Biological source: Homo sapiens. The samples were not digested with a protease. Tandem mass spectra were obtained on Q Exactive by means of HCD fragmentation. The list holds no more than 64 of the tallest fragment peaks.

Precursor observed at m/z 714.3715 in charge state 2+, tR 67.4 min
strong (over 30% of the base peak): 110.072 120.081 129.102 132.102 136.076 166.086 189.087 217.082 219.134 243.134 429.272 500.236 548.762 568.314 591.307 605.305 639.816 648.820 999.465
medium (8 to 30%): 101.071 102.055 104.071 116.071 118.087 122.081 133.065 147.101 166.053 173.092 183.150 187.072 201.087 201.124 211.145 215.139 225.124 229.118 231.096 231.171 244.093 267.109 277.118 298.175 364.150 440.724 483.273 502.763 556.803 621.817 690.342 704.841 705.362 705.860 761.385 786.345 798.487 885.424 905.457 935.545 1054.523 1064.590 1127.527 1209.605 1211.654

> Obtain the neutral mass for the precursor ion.
The m/z less the proton mass (1.00728), all multiplied by 2, is 1426.728 Da.

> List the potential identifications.
1. SEFEHRVNPLSL (firm)

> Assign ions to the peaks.
Imm-E 102.055, Imm-H 110.072, Imm-F 120.081, y1 132.102, internal-PL-CO 183.150, a2 189.087, y2-H2O 201.124, internal-PL 211.145, b2 217.082, y2 219.134, internal-EH 267.109, internal-EF 277.118, internal-PLS 298.175, b3 364.150, y4 429.272, b8++ 500.236, b9++ 548.762, b10++ 605.305, b11-H2O++ 639.816, b11++ 648.820, precursor-H2O++ 705.362, precursor-NH3++ 705.860, y7 798.487, b7 885.424, y8 935.545, b8 999.465, y9 1064.590, b10 1209.605, y10 1211.654

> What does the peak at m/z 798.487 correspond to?
The identity of the m/z 798.487 peak is y7: the last 7 residues (RVNPLSL), charge 1+.

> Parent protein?
26S proteasome non-ATPase regulatory subunit 13 (PSMD13, Q9UNM6), residues 65 to 76.